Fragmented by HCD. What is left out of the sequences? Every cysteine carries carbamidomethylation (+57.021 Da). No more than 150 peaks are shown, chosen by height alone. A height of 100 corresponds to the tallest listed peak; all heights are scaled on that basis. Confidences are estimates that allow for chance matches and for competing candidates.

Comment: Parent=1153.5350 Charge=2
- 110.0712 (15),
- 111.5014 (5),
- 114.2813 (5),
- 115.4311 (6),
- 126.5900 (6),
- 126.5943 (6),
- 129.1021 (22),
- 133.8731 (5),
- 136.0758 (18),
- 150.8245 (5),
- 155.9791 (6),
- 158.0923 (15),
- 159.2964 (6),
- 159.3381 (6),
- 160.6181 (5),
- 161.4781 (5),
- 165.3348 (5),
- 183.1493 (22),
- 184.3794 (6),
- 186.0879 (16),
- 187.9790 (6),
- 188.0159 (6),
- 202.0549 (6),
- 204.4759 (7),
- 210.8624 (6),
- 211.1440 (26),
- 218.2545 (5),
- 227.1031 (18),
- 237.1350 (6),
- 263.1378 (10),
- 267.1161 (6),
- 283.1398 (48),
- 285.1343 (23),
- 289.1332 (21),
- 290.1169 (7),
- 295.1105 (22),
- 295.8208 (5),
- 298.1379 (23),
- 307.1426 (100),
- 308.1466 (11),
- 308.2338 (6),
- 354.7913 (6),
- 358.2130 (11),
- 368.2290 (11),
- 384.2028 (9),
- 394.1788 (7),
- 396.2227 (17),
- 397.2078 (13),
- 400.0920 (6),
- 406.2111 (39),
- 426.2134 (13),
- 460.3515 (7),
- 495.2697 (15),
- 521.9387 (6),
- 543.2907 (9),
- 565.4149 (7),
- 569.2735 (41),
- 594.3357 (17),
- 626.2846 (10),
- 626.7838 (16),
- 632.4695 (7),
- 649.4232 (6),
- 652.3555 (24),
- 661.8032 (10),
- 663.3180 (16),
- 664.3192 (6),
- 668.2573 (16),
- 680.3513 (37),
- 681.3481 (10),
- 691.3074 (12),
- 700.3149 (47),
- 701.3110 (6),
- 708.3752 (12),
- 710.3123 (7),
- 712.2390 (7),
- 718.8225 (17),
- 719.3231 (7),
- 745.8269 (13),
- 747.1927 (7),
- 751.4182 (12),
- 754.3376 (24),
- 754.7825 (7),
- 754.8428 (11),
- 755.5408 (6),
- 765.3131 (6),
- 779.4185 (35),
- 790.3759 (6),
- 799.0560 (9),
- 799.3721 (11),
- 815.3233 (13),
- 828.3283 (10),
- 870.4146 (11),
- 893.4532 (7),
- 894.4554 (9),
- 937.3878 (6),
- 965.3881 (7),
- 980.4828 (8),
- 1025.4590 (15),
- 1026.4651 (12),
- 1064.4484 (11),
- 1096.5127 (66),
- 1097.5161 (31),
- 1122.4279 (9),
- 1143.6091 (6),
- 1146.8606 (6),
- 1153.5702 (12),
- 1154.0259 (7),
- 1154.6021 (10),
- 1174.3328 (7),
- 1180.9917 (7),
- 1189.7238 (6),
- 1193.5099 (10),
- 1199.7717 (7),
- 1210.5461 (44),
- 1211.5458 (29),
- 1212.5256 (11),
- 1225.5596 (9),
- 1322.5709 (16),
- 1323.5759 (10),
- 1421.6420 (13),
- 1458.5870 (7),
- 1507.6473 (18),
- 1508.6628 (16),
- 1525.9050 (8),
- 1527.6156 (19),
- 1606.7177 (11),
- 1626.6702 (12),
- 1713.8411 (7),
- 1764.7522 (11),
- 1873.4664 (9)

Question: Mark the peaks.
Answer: 307.1426 = y2 | 406.2111 = y3 | 569.2735 = y4 | 700.3149 = y5 | 799.3721 = y6 | 870.4146 = y7 | 1096.5127 = y9 | 186.0879 = b2 | 283.1398 = b3 | 396.2227 = b4 | 543.2907 = b5 | 680.3513 = b6 | 779.4185 = b7 | 893.4532 = b8 | 980.4828 = b9 | 1210.5461 = b11 | 718.8225 = b13²⁺ | 754.3376 = b14²⁺ | 129.1021 = y1-H2O | 289.1332 = y2-H2O | 290.1169 = y2-NH3 | 663.3180 = b6-NH3 | 1193.5099 = b11-NH3 | 710.3123 = b13-NH3²⁺ | 745.8269 = b14-NH3²⁺ | 158.0923 = a2 | 368.2290 = a4 | 652.3555 = a6 | 751.4182 = a7 | 183.1493 = PI-CO internal | 211.1440 = PI internal | 227.1031 = PE internal | 237.1350 = HV internal | 263.1378 = YV internal | 267.1161 = MY-CO internal | 285.1343 = FH internal | 295.1105 = MY internal | 298.1379 = PEA internal | 358.2130 = PIF internal | 384.2028 = FHV internal | 394.1788 = VMY internal | 397.2078 = PEAV internal | 495.2697 = PIFH internal | 594.3357 = PIFHV internal | 691.3074 = PEAVMY internal | 708.3752 = PIFHVN internal | 110.0712 = imm(H) | 136.0758 = imm(Y) | 308.1466 = y2 13C | 664.3192 = b6-NH3 13C | 719.3231 = b13²⁺ 13C | 754.8428 = b14²⁺ 13C | 1097.5161 = y9 13C | 1211.5458 = b11 13C

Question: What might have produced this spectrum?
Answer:
- NAPIFHVNSDDPEAVMYVCK 99%